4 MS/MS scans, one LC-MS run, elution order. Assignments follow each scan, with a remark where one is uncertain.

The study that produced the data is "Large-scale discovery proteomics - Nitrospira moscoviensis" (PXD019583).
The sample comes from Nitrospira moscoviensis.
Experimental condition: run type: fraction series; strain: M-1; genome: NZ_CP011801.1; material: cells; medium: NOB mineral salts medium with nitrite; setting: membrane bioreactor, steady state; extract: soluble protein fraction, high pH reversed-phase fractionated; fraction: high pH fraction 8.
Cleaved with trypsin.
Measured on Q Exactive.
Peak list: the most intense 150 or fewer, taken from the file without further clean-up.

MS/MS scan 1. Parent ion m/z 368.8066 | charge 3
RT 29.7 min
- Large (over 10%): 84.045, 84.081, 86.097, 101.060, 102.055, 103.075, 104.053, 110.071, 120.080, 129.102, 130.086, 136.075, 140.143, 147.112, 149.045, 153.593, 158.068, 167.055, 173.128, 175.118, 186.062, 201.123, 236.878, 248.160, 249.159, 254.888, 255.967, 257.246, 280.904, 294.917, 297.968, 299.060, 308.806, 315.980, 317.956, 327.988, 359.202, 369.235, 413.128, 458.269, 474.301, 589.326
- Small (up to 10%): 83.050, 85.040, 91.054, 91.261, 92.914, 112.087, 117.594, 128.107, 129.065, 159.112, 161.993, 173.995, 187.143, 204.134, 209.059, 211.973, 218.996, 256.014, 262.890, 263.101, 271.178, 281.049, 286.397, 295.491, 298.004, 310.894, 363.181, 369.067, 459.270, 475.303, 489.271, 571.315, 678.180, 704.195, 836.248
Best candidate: no confident match

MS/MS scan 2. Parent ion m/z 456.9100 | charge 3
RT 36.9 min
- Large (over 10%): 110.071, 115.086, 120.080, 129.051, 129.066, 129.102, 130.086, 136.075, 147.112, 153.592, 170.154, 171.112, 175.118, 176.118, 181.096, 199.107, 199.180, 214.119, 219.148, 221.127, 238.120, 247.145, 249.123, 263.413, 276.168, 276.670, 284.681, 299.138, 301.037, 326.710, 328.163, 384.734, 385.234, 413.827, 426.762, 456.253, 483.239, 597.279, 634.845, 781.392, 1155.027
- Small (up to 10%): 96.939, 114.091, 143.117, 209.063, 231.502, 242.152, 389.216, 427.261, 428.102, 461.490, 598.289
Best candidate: no confident match

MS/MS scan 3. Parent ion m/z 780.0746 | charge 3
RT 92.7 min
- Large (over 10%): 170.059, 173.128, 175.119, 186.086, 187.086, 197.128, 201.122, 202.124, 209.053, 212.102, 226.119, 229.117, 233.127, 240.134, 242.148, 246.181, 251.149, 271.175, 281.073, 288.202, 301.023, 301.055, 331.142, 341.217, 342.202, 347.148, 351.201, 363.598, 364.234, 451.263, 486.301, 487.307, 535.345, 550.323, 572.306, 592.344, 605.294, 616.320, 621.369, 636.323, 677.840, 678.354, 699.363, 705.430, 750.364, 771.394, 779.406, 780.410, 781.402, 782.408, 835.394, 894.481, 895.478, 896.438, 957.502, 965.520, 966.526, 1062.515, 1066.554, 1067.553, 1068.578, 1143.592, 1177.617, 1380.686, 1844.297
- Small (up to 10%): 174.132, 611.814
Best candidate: unidentified

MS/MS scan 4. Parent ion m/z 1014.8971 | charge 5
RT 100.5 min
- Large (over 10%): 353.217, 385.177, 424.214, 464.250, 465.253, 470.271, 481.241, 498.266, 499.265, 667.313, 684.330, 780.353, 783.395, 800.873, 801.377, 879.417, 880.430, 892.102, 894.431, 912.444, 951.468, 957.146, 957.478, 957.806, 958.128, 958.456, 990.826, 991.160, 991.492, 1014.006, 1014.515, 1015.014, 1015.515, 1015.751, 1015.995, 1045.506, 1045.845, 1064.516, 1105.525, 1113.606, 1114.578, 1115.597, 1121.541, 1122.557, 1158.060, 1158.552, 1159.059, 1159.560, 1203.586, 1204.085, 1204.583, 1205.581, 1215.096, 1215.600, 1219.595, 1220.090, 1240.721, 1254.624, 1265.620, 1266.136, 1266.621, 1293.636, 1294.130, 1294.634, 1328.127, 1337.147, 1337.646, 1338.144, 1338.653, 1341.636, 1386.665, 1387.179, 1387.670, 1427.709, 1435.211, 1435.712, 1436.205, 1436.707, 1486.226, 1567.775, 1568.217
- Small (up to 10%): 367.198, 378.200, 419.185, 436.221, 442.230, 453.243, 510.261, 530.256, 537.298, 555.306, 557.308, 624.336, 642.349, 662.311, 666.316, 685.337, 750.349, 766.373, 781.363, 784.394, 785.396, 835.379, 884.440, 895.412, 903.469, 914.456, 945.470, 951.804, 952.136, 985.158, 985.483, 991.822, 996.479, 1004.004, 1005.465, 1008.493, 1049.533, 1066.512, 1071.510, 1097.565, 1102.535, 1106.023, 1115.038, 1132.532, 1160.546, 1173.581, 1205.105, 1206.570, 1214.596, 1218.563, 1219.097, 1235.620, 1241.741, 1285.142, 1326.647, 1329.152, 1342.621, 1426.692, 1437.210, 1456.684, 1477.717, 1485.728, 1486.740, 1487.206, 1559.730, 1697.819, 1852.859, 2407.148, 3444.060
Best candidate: no peptide assigned